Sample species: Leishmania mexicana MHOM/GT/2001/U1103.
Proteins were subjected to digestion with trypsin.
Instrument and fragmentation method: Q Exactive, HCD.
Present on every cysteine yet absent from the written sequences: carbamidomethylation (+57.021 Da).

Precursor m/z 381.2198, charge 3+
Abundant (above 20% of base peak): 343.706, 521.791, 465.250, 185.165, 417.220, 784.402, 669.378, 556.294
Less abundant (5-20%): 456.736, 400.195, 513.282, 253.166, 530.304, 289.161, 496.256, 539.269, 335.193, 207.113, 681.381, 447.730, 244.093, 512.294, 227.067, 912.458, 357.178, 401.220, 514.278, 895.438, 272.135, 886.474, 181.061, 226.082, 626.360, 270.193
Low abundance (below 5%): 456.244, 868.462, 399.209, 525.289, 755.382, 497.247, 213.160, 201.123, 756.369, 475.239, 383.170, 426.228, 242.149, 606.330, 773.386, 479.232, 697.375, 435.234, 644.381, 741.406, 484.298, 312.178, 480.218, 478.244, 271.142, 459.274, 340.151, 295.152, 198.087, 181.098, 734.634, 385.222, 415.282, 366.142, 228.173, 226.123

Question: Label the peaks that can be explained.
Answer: y2 +NR = 289.161; y3 +Q = 417.220; y5(2+) +LR = 343.706; y6(2+) +D = 401.220; y7(2+) +Q = 465.250; y8(2+) +L = 521.791; b2 +VL = 213.160; b4 +QD = 456.244; y2-NH3 = 272.135; y3-H2O = 399.209; y3-NH3 = 400.195; y4-NH3 = 556.294; y5-NH3 = 669.378; y5-NH3(2+) = 335.193; y6-NH3 = 784.402; y7-NH3 = 912.458; y7-NH3(2+) = 456.736; y8-NH3(2+) = 513.282; a2 = 185.165; int LQ = 242.149; int QD = 244.093; int LR = 270.193; int LQD = 357.178; int DLR = 385.222; int LRQN = 512.294

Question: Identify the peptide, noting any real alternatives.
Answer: VLQDLRQNR [99%]

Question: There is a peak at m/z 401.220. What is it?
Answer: The peak at m/z 401.220 belongs to y6(2+), i.e. the last 6 residues (DLRQNR), charge 2+.

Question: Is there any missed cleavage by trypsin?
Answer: 1 in total, after R6.

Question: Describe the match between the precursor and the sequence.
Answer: The m/z should be 381.2194 in theory, so the error is +1.1 ppm.

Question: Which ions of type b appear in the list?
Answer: b2 and b4.